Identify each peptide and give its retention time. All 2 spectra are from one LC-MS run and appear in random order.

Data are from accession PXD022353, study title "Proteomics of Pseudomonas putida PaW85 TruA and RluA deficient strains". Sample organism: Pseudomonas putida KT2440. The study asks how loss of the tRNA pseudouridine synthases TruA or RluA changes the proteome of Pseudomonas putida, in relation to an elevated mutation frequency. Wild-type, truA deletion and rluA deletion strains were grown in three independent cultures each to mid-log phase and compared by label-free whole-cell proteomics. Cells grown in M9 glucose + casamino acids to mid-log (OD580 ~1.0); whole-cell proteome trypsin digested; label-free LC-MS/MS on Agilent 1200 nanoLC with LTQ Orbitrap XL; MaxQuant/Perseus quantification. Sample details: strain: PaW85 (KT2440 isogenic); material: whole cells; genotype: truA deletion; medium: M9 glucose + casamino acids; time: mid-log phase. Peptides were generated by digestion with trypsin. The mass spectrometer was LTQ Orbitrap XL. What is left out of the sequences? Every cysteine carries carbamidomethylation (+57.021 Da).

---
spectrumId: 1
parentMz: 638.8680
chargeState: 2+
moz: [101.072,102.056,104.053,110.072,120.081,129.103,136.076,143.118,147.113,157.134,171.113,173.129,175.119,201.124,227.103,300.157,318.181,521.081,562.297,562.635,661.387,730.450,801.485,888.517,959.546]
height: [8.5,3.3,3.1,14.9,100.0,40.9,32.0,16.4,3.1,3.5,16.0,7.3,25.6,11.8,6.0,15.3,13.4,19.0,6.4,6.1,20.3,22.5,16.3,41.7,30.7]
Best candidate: LGFASASLILER
Confidence: very strong, 99%
Assignments: 120.081 = immonium F, 888.517 = y8, 959.546 = y9, 175.119 = y1, 730.450 = y6, 143.118 = a2, 801.485 = y7, 171.113 = b2, 318.181 = b3, 201.124 = internal SL, 173.129 = internal SL-CO, 102.056 = immonium E
Eluted at 185.0 min

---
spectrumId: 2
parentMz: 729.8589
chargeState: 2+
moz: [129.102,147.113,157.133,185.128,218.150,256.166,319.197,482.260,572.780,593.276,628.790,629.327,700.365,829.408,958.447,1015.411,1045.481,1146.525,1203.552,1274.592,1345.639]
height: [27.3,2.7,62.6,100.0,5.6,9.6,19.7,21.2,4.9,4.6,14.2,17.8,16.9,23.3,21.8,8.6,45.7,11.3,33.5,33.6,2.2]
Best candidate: LAAGTSEEAFYTAK
Confidence: very strong, 99%
Assignments: 185.128 = b2, 157.133 = a2, 1045.481 = y9, 1274.592 = y12, 1203.552 = y11, 129.102 = y1-H2O, 829.408 = y7, 958.447 = y8, 482.260 = y4, 319.197 = y3, 629.327 = y5, 700.365 = y6, 628.790 = y12-H2O^2, 1146.525 = y10, 256.166 = b3, 218.150 = y2, 593.276 = y11-H2O^2, 147.113 = y1
Eluted at 103.9 min